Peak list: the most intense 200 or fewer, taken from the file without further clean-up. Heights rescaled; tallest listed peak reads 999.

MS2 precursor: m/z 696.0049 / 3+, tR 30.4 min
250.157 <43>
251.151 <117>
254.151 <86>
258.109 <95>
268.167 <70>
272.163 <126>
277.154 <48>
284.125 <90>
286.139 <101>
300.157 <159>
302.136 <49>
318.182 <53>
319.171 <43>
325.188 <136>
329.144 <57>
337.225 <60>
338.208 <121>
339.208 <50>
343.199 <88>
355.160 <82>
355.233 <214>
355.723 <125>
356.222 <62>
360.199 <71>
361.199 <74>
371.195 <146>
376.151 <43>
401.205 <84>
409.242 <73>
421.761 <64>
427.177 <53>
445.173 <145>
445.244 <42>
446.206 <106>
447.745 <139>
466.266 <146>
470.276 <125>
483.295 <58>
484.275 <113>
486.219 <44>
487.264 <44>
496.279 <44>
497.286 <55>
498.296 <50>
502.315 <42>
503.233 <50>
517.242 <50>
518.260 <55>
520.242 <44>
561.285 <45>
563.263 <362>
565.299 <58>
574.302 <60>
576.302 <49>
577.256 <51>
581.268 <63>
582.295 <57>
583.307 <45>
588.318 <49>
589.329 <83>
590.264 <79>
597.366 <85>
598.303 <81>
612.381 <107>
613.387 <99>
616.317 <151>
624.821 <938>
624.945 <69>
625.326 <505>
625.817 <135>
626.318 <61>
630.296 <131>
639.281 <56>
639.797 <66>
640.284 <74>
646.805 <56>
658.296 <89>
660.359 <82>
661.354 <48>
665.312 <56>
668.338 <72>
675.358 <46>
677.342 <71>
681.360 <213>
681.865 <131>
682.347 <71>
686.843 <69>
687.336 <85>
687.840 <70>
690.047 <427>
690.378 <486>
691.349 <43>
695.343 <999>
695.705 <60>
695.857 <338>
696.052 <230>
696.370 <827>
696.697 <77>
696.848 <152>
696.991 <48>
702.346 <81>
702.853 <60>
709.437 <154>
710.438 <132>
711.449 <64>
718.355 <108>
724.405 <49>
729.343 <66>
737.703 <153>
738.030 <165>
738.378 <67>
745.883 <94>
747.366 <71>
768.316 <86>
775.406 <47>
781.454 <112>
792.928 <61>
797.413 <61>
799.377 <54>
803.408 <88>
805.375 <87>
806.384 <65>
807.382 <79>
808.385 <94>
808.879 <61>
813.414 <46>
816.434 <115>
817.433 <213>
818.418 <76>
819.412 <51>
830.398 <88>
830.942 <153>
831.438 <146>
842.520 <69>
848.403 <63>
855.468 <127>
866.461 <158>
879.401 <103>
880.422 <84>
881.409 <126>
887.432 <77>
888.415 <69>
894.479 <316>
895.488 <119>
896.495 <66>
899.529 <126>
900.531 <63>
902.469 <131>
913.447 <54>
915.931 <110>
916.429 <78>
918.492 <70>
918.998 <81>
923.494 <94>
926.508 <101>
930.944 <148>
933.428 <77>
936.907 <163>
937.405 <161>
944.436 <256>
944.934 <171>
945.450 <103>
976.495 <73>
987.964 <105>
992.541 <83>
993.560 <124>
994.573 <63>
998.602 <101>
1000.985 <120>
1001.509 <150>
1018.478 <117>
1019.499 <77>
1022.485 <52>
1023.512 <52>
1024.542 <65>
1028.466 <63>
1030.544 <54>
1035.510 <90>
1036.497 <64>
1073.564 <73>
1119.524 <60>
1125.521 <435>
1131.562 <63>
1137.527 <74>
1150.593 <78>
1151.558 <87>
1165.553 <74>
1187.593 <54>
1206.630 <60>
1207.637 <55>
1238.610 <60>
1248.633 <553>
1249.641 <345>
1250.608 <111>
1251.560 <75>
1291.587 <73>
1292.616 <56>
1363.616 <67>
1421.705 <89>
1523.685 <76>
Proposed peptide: VATAC(+57.02)LMTKPGGFSPDYSAL
P(correct): 0.85
Elemental formula: C92H144N22O29S2
Monoisotopic mass: 2084.9911 Da
Bonds covered: 10 of 19
Source protein: Phosphoribosyl transferase domain protein (MXAN_1075, Q1DDD8)
Position in protein: 198-217
Labelled peaks: 665.312 [y6], 1238.610 [y12], 272.163 [b3], 343.199 [b4], 503.233 [b5], 616.317 [b6], 747.366 [b7], 848.403 [b8], 976.495 [b9], 1073.564 [b10], 1187.593 [b12], 1421.705 [b14], 881.409 [y8-H2O], 254.151 [b3-H2O], 325.188 [b4-H2O], 598.303 [b6-H2O], 729.343 [b7-H2O], 830.398 [b8-H2O], 702.346 [b14-H2O^2+], 808.385 [b16-H2O^2+], 933.428 [b18-H2O^2+], 702.853 [b14-H2O^2+ iso1]

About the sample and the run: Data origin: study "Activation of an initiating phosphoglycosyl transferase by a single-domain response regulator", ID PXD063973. Sampled organism(s): Myxococcus xanthus DK 1622. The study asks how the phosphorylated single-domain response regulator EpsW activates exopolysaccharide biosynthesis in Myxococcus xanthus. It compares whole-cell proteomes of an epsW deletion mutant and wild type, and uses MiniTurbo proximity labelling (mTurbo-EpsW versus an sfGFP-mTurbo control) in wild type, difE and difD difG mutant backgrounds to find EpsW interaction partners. Conditions of this sample: strain: DK1622 background; material: cells. Digestion protease: trypsin. MS instrument: Orbitrap Exploris 480 | fragmentation: HCD.